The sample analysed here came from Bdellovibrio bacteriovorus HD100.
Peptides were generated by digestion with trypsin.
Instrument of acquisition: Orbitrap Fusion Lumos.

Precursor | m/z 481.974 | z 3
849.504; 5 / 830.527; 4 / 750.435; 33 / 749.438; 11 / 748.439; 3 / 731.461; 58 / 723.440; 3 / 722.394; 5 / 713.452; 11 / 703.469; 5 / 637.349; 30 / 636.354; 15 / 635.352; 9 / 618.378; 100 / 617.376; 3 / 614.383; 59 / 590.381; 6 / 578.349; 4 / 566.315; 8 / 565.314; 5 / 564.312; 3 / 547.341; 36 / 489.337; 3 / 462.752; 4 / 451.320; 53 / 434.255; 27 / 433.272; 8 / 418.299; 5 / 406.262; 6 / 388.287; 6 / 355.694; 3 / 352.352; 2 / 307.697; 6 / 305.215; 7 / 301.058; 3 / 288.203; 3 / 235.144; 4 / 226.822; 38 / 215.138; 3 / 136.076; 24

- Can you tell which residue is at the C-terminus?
  K = lysine.

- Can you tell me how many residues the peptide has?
  7 residues long.

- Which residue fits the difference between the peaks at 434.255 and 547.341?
  The gap equals 113.086 and corresponds to leucine or isoleucine (L/I), which has a residue mass of 113.084.

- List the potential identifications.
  {"[+304.2071]-EIALVYK[+304.2071]": "secure"}

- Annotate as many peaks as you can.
  b3 at 618.38; y2 at 614.38; b4 at 731.46; y1 at 451.32; b2 at 547.34; b1 at 434.26; imm(Y) at 136.08; y3 at 713.45; cleaved tag at 305.22; a1 at 406.26; a3 at 590.38; y2++ at 307.70; a4 at 703.47; b5 at 830.53

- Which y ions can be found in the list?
  y1, y2 and y3.